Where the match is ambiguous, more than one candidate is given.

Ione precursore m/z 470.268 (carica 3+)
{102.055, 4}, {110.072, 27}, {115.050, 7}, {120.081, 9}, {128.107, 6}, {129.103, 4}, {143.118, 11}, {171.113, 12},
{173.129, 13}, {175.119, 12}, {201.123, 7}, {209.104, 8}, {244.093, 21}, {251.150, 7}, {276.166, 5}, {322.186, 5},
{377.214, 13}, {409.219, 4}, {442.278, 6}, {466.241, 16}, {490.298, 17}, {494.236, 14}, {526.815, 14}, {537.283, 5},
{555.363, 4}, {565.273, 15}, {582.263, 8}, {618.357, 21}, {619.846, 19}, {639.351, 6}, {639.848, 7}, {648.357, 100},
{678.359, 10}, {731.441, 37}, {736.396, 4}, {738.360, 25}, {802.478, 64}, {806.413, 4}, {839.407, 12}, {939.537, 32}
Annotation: 102.055 [imm. E]; 110.072 [imm. H]; 115.050 [GG internal]; 143.118 [a(2)]; 171.113 [b(2)]; 175.119 [y(1)]; 209.104 [HA internal]; 244.093 [GGE internal]; 251.150 [LH internal]; 276.166 [y(2)]; 322.186 [LHA internal]; 377.214 [y(3)]; 490.298 [y(4)]; 526.815 [y(9)++]; 618.357 [y(5)]; 619.846 [y(11)++]; 639.351 [y(12)-H2O++]; 639.848 [y(12)-NH3++]; 648.357 [y(12)++]; 678.359 [b(7)]; 731.441 [y(6)]; 802.478 [y(7)]; 939.537 [y(8)]
Sequence: LGGELHALQLTTR (firm, 99%)
Modified residues: none
Molecular formula: C61H105N19O19
Protein: BolA family transcriptional regulator (EHO51_14540, A0A3G8M9F8)
Neutral mass: 1407.782 Da

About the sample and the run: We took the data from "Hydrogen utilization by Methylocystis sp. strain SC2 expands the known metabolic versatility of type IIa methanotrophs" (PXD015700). Biological source: Methylocystis hydrogenophila. Sample details: strain: SC2; material: cells. Peptides were generated by digestion with trypsin. What were the spectra measured on? Q Exactive.